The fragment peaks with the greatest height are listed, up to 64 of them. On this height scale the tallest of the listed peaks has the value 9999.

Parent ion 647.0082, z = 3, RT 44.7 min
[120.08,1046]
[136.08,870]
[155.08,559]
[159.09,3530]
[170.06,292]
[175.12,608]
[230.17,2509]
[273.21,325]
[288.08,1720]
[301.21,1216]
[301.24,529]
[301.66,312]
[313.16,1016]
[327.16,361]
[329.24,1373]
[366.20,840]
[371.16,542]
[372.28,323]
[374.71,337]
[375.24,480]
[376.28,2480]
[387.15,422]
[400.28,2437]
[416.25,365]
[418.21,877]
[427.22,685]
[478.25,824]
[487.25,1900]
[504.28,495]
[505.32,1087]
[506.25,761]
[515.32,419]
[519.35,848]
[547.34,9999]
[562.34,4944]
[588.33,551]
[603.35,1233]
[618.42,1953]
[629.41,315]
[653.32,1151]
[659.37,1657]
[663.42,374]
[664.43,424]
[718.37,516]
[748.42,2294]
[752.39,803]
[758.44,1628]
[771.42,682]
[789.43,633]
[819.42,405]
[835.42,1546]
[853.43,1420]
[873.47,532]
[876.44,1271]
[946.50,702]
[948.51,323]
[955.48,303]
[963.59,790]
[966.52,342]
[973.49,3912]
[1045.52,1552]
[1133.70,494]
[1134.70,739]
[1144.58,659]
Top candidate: [TMT6plex]-M[Oxidation]EFVTLPGTDVELSR
Probability correct: 99%
Chemical formula: C82[13C]4H140N19[15N]O28S | Calculated mass: 1937.9971 Da | Precursor mass error: +2.9 ppm | Share of listed intensity explained: 29% | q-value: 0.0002 | Protein: Aldo/keto reductase (DQK91_07495, A0A6P1ZMS0) | Position in protein: 1-15 | Species: Oceanidesulfovibrio marinus | Observed mass: 1938.003 Da
Fragment assignments:
y9: 973.49
whole tag: 230.17
y9++: 487.25
b5-H2O: 835.42
b5: 853.43
y8: 876.44
y5: 603.35
b3: 653.32
Imm-F: 120.08
b4: 752.39
b2: 506.25
b5-CH4SO: 789.43
y1: 175.12
internal PGTD: 371.16
y6: 718.37
y4: 504.28
y3: 375.24
y7: 819.42
b6: 966.52
b6-H2O: 948.51
y9-H2O: 955.48

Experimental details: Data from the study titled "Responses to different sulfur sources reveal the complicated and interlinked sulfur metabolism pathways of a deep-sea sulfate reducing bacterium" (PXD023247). In terms of species, the sample is from Oceanidesulfovibrio marinus. Sample details: run type: fraction series; strain: CS1; material: cells. The protease here was trypsin. Spectra were recorded on Q Exactive Plus using HCD fragmentation.